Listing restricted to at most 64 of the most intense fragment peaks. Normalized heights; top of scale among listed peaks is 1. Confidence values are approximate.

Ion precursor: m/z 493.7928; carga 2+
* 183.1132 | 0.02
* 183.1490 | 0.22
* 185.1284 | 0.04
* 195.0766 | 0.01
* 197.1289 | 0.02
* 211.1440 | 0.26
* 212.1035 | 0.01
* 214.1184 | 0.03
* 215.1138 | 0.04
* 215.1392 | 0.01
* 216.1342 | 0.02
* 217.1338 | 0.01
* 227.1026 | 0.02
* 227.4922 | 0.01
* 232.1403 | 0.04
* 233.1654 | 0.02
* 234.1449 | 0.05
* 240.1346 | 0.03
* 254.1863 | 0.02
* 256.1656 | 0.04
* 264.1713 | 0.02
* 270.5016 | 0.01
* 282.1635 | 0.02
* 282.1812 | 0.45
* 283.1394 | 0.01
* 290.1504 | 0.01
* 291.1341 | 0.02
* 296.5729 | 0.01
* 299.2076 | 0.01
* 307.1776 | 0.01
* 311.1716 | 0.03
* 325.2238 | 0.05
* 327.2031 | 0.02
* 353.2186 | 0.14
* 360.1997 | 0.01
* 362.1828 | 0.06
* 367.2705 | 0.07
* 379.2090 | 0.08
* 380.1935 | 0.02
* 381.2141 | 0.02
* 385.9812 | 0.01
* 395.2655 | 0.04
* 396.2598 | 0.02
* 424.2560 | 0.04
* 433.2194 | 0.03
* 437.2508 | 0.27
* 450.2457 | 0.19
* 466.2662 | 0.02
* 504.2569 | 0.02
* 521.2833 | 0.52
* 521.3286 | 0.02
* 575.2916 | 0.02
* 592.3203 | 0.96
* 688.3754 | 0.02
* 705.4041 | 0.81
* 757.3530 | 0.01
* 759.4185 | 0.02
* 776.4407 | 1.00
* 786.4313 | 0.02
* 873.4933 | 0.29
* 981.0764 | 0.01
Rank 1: LPALAAAFGR [99%]
Chemical formula: C46H75N13O11
Theoretical neutral mass: 985.5709 Da
Precursor mass error: +0.1 ppm
Bonds covered: 8 of 9
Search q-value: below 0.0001
Organism: Chlorobaculum tepidum
Residues the ladder does not order: G9-R10
Fragment annotation:
232.1403,y2 +GR
379.2090,y3 +F
450.2457,y4 +A
521.2833,y5 +A
592.3203,y6 +A
705.4041,y7 +L
776.4407,y8 +A
873.4933,y9 +P
437.2508,y9++
211.1440,b2 +LP
282.1812,b3 +A
395.2655,b4 +L
215.1138,y2-NH3
362.1828,y3-NH3
433.2194,y4-NH3
504.2569,y5-NH3
575.2916,y6-NH3
688.3754,y7-NH3
759.4185,y8-NH3
264.1713,b3-H2O
183.1490,a2
254.1863,a3
367.2705,a4
185.1284,int. AL
214.1184,int. AAA
256.1656,int. ALA
290.1504,int. AAF
327.2031,int. ALAA
353.2186,int. PALA
424.2560,int. PALAA

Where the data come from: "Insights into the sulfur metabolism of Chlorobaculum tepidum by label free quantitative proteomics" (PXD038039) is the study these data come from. The analysed material came from Chlorobaculum tepidum TLS. Conditions of this sample: material: whole cell lysate; time: 40 hours post incubation. Protein digestion was performed with trypsin. The method of fragmentation was HCD.